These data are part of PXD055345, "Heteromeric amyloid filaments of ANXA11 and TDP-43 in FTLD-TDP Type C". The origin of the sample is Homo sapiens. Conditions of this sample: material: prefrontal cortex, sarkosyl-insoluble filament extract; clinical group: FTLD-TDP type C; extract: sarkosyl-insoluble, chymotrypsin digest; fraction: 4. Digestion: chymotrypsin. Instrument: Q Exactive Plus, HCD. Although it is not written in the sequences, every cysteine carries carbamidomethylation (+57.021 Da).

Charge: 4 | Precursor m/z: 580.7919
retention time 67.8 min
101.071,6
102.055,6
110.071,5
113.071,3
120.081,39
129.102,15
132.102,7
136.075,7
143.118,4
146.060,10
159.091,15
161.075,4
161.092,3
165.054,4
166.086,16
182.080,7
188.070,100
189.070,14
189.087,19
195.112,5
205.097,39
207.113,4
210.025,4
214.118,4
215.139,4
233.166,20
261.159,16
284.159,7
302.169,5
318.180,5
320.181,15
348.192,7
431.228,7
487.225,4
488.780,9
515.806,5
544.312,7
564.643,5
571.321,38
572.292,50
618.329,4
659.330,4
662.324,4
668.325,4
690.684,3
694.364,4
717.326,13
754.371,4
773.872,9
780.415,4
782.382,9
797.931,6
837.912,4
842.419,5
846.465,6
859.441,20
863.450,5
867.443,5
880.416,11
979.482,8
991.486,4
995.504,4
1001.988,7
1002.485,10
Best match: VNCKKALETCGGDLKQAEIW
Confidence: 90%
Modifications: only the fixed ones | Elemental formula: C99H162N28O32S2 | Precursor error: +1.4 ppm | Intensity explained: 17% | Bond coverage: 6 of 19 | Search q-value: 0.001 | Protein match: Elongation factor Ts, mitochondrial (TSFM, P43897) | Order taken from the database: V1-N2, C3-D13, Q16-E18
Labelled peaks: 205.097 (y1); 318.180 (y2); 214.118 (b2); 717.326 (b13++); 773.872 (b14++); 837.912 (b15++); 1001.988 (b18++); 668.325 (b18+++); 101.071 (imm. Q); 102.055 (imm. E); 159.091 (imm. W); 1002.485 (b18++ M+1)